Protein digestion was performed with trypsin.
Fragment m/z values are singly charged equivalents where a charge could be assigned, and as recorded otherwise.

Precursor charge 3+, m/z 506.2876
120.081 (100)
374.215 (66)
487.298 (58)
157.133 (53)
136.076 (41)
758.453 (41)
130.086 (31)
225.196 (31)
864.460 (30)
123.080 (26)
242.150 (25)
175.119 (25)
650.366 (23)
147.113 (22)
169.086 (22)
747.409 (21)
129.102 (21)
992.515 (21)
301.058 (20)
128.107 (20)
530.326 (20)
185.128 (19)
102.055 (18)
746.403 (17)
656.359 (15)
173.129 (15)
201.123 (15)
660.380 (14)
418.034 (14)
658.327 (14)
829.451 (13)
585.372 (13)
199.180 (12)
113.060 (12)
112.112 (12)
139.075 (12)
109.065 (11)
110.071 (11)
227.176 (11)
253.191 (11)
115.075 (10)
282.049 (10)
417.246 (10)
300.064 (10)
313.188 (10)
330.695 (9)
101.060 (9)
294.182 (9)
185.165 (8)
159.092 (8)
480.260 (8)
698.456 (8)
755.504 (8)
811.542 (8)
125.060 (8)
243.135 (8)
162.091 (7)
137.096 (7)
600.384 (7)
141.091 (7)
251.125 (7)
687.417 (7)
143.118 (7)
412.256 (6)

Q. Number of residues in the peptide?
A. Number of residues: 14.

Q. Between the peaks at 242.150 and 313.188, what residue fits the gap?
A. The match is alanine (A): gap 71.038, residue mass 71.037.

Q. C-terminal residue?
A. R, arginine.

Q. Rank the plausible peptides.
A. AIGALVYDNLIAQR
Probability correct: 99%

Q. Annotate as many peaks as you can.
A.
immonium Y: 136.08
a2: 157.13
y1: 175.12
b2: 185.13
b3: 242.15
b4: 313.19
y3: 374.22
int NLIA: 412.26
y4: 487.30
y5: 600.38
y7: 829.45
y8: 992.52

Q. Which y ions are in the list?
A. y1, y3, y4, y5, y7 and y8.